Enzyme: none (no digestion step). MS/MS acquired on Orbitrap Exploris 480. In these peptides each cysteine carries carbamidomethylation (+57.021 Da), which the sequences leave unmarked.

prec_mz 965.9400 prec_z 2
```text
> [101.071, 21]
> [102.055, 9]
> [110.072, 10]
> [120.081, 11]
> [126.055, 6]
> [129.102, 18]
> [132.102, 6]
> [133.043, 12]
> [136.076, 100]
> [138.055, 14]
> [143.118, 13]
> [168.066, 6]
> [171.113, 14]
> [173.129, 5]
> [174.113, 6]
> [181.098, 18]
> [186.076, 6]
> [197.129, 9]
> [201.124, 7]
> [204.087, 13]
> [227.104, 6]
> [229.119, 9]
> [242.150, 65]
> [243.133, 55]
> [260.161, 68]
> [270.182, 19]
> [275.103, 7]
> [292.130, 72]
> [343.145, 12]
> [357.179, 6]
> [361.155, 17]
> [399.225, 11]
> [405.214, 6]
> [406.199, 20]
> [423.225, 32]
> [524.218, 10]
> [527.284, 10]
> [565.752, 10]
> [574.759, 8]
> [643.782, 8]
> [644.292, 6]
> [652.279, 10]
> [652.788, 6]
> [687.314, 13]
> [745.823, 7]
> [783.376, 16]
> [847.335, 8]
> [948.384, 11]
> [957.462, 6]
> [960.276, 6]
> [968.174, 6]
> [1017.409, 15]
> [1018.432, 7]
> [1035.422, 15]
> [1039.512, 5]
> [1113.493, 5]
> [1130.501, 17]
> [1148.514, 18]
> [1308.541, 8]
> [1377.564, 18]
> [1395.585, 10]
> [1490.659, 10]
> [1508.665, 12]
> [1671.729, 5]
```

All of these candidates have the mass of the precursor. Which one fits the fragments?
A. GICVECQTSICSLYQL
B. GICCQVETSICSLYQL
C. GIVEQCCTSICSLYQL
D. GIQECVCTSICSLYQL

GIVEQCCTSICSLYQL, listed as C. b and y ions matched: 13 for A, 13 for B, 17 for C and 14 for D.

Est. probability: 99%
Peak annotations:
immonium Y 136.076
YQ internal 292.130
y2 260.161
y2-H2O 242.150
y2-NH3 243.133
y3 423.225
immonium Q 101.071
y3-NH3 406.199
b3 270.182
b10 1148.514
b12-H2O 1377.564
b10-H2O 1130.501
SIC internal 361.155
y6 783.376
b9 1035.422
b9-H2O 1017.409
b2 171.113
a2 143.118
b6 687.314
immonium C(cam) 133.043
SIC-H2O internal 343.145
b13 1508.665
b8 948.384
b4 399.225
CSLY internal 524.218
b12 1395.585
b13-H2O 1490.659
b5 527.284
immonium E 102.055
VE internal 229.119
b11 1308.541
b7 847.335
SI internal 201.124
y3-H2O 405.214
VEQ internal 357.179
y1 132.102
b14 1671.729
SI-CO internal 173.129